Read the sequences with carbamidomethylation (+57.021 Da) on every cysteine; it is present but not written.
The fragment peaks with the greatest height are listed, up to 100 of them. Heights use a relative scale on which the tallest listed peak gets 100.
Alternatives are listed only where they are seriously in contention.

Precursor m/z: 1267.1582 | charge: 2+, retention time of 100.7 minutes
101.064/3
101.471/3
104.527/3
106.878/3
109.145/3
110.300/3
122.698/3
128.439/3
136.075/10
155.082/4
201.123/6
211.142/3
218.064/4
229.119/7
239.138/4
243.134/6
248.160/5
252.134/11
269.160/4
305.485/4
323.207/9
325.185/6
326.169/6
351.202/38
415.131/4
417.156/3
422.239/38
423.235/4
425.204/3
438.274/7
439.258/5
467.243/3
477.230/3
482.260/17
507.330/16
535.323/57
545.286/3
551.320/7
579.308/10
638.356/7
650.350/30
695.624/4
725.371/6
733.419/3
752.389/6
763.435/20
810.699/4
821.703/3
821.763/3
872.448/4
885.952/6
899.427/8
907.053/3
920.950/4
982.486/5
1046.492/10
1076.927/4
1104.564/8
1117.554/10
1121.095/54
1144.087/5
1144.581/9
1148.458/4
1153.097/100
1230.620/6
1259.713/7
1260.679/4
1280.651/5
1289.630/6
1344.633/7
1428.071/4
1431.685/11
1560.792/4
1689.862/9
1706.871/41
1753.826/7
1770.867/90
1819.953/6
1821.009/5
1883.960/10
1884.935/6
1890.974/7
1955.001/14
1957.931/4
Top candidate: DLPPGVALPLESNLAFM[+15.9949]NGVSFTK
Probability: 0.99
Chemical formula: C115H181N27O35S; Monoisotopic mass: 2532.2934 Da; Backbone bonds with an ion: 14 of 23; From protein: Iron-sulfur cluster assembly factor IBA57, mitochondrial (IBA57, Q5T440); Species: Homo sapiens; Neutral mass: 2532.302 Da; Residues the ladder does not order: D1-L2, P4-V6, P9-E11, S12-N13, G19-V20, S21-F22, T23-K24
Peak identities:
155.082 → internal-PG
201.123 → a2
211.142 → internal-LP
229.119 → b2
243.134 → internal-LE
248.160 → y2
252.134 → internal-PPG
325.185 → internal-PGVA
326.169 → b3
351.202 → internal-PPGV
422.239 → internal-PPGVA
482.260 → y4
535.323 → internal-PPGVAL
551.320 → a6
579.308 → b6
638.356 → y6
650.350 → b7
752.389 → y7
763.435 → b8
885.952 → y16 2+
899.427 → y8
1046.492 → y9
1104.564 → y21 2+
1117.554 → y10
1121.095 → y22-CH4SO 2+
1144.087 → y22-H2O 2+
1144.581 → y22-NH3 2+
1153.097 → y22 2+
1230.620 → y11
1431.685 → y13
1706.871 → y16-CH4SO
1753.826 → y16-NH3
1770.867 → y16
1819.953 → y17-CH4SO
1883.960 → y17
1955.001 → y18

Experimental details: Material from Homo sapiens was analysed. Peptides were generated by digestion with trypsin. The technique used to fragment the peptides was HCD.